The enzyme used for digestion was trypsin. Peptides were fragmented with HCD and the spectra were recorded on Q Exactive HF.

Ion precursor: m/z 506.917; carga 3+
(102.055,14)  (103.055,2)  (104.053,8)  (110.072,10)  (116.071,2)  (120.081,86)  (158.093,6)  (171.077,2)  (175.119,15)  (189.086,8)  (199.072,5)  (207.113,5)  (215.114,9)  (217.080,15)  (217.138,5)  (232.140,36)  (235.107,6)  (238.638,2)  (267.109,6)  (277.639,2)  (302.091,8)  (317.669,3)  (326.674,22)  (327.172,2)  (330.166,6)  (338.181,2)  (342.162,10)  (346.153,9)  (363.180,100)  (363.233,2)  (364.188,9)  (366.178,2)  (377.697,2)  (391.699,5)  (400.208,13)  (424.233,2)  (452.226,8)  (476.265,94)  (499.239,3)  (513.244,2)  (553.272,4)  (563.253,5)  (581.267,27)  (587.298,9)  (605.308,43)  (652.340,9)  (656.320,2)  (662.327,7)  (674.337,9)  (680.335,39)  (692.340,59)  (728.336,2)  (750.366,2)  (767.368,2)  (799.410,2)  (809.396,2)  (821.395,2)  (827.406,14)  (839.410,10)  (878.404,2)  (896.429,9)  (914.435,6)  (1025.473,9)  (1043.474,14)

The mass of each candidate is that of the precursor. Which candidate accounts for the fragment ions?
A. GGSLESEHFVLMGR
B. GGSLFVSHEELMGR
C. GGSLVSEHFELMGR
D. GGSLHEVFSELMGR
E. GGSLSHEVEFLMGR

D. b and y ions matched to peaks: 6 for A, 8 for B, 9 for C, 14 for D and 7 for E.

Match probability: 99%
Peaks accounted for:
| m/z | ion |
|---|---|
| 102.055 | Imm-E |
| 104.053 | Imm-M |
| 110.072 | Imm-H |
| 120.081 | Imm-F |
| 158.093 | y1-NH3 |
| 175.119 | y1 |
| 207.113 | internal FS-CO |
| 215.114 | y2-NH3 |
| 232.140 | y2 |
| 235.107 | internal FS |
| 238.638 | y4 2+ |
| 267.109 | internal HE |
| 330.166 | internal SEL |
| 338.181 | internal SLH |
| 346.153 | y3-NH3 |
| 363.180 | y3 |
| 366.178 | internal HEV |
| 424.233 | a5 |
| 452.226 | b5 |
| 476.265 | y4 |
| 513.244 | internal HEVF |
| 553.272 | a6 |
| 563.253 | b6-H2O |
| 581.267 | b6 |
| 587.298 | y5-H2O |
| 605.308 | y5 |
| 652.340 | a7 |
| 662.327 | b7-H2O |
| 680.335 | b7 |
| 692.340 | y6 |
| 799.410 | a8 |
| 809.396 | b8-H2O |
| 821.395 | y7-H2O |
| 827.406 | b8 |
| 839.410 | y7 |
| 896.429 | b9-H2O |
| 914.435 | b9 |
| 1025.473 | b10-H2O |
| 1043.474 | b10 |